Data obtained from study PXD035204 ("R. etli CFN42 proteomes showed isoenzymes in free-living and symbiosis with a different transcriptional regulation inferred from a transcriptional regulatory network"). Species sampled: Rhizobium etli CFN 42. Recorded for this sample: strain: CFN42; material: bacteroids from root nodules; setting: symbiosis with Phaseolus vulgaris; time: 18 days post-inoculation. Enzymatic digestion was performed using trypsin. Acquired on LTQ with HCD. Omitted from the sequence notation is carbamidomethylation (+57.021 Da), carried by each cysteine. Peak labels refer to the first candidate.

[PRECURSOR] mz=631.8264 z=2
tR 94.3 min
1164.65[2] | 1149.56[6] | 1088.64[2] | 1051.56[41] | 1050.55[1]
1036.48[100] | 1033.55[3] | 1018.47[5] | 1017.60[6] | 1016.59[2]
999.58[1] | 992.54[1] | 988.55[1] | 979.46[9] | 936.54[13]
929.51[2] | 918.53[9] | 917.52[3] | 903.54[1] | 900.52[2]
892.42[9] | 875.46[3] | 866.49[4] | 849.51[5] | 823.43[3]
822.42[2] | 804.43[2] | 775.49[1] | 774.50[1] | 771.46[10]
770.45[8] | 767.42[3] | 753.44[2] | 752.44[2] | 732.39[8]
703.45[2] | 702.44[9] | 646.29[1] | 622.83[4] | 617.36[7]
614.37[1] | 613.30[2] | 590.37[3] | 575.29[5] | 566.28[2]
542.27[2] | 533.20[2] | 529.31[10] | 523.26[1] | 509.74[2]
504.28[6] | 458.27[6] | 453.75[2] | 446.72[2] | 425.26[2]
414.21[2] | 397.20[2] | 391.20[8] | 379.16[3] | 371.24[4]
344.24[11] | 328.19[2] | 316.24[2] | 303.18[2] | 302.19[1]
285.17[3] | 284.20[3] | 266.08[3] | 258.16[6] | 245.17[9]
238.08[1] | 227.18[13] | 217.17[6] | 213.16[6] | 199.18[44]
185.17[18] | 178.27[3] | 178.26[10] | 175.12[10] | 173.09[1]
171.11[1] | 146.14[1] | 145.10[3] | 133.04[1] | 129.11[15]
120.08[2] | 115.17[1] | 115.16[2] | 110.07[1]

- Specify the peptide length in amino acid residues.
  Length: 11 residues.

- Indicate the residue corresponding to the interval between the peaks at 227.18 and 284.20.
  That is a gap of 57.02, so it matches glycine (G) (residue mass 57.02).

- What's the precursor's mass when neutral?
  In daltons, 1261.638, from (m/z − 1.00728) × 2.

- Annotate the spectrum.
  175.12 (y(1) +R), 391.20 (y(3) +SE), 504.28 (y(4) +I), 617.36 (y(5) +L), 732.39 (y(6) +D), 892.42 (y(7) +C), 446.72 (y(7) 2+), 979.46 (y(8) +S), 1036.48 (y(9) +G), 1149.56 (y(10) +I), 575.29 (y(10) 2+), 227.18 (b(2) +II), 284.20 (b(3) +G), 646.29 (b(6) +SCD), 1018.47 (y(9)-H2O), 509.74 (y(9)-H2O 2+), 566.28 (y(10)-H2O 2+), 199.18 (a(2)), 622.83 (precursor-H2O 2+), 171.11 (internal IG), 133.04 (immonium C(cam))

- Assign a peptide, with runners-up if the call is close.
  1) IIGSCDLISER - 99%